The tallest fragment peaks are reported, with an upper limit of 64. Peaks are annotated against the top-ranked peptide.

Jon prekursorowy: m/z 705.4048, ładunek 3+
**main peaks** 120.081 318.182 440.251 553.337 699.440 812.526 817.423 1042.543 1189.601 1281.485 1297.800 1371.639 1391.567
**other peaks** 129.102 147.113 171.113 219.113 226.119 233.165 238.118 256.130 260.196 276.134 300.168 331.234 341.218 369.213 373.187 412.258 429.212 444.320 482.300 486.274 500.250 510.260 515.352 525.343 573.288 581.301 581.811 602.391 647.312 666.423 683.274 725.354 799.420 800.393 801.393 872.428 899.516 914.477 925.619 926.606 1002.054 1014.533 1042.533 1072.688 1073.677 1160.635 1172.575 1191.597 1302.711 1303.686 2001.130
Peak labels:
y7: 699.440
imm F: 120.081
b11: 1189.601
y8: 812.526
y12: 1297.800
internal PSAIA: 440.251
b8: 817.423
internal PSAIAI: 553.337
b3: 318.182
internal PQ: 226.119
b10: 1042.533
y3: 331.234
y10: 1072.688
internal IPSA: 369.213
y9: 925.619
internal PQF: 373.187
internal PSA: 256.130
b9: 914.477
y1-H2O: 129.102
b2: 171.113
b11-NH3: 1172.575
internal PSA-H2O: 238.118
internal QF: 276.134
b8-H2O: 799.420
y19: 2001.130
a10: 1014.533
internal GNKE: 429.212
y6: 602.391
internal PQFI: 486.274
y1: 147.113
y2: 260.196
internal FA: 219.113
y7-H2O 2+: 341.218
b3-H2O: 300.168
b8-NH3: 800.393
y5: 515.352
y4: 444.320
Leading candidate: LGFAGNKEPQFIIPSAIAIK [99%]
Modified residues: none
Formula: C100H160N24O26
Calculated mass: 2113.1936 Da
Mass error: -0.5 ppm
Bonds covered: 15 of 19
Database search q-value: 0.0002
Measured neutral mass: 2113.193 Da

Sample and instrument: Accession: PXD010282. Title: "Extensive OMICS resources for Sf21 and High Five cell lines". The study covers Spodoptera frugiperda and Trichoplusia ni. Conditions of this sample: strain: High Five; material: cells; extract: tryptic peptides, high pH reversed-phase prefractionated; method: MaxQuant Andromeda peak list, HCD FTMS. Digestion was done with trypsin. Fragment peaks have been charge-reduced to 1+ wherever their charge could be determined.